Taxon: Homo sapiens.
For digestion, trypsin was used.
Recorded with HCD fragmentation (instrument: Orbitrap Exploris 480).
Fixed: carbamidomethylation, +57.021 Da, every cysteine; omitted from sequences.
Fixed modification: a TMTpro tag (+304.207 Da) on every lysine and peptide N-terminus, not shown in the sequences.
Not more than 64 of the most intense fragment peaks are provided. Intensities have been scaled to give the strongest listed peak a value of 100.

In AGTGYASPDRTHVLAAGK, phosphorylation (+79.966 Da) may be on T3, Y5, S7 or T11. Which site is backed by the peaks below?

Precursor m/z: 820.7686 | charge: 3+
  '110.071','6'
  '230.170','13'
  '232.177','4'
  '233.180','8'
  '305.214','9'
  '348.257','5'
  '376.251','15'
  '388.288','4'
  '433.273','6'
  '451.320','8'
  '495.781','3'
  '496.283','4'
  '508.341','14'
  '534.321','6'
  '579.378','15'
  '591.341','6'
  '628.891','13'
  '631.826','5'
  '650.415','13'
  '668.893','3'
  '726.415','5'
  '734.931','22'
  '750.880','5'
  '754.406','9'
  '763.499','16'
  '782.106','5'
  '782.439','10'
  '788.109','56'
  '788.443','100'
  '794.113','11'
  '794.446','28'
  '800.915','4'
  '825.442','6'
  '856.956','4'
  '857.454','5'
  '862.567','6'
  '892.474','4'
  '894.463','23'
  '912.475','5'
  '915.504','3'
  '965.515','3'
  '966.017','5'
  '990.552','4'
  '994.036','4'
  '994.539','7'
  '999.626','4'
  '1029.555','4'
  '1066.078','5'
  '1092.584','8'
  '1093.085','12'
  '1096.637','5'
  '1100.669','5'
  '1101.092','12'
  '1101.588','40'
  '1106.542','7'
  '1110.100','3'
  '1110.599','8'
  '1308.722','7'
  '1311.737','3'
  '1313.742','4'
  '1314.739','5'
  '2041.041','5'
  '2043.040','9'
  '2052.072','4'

A fit to b5 at 754.406 and b6 at 825.442 is obtained with S7 and not with Y5. The signal assigned to b3 at 534.321, b5 at 754.406 and b6 at 825.442 is compatible with S7 and not with T3. Looking at y9++ at 628.891, y11++ at 734.931 and y8 at 1100.669, the match is with S7, not with T11. Answer: S7 (AGTGYAS(+79.97)PDRTHVLAAGK).

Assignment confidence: 99%
Peak identities: 110.071 imm. H; 305.214 intact tag; 348.257 a1; 376.251 b1; 433.273 b2; 451.320 y1; 508.341 y2; 534.321 b3; 579.378 y3; 591.341 b4; 628.891 y9++; 631.826 b10-H3PO4++; 650.415 y4; 726.415 y11-NH3++; 734.931 y11++; 750.880 b12-H3PO4++; 754.406 b5; 763.499 y5; 788.109 parent-H3PO4+++; 788.443 parent-H3PO4+++ isotope; 825.442 b6; 856.956 b14-H3PO4++; 857.454 b14-H3PO4++ isotope; 862.567 y6; 892.474 b15-H3PO4++; 894.463 b7-H3PO4; 994.036 y17-H3PO4++; 994.539 y17-H3PO4++ isotope; 999.626 y7; 1100.669 y8; 1106.542 b9-H3PO4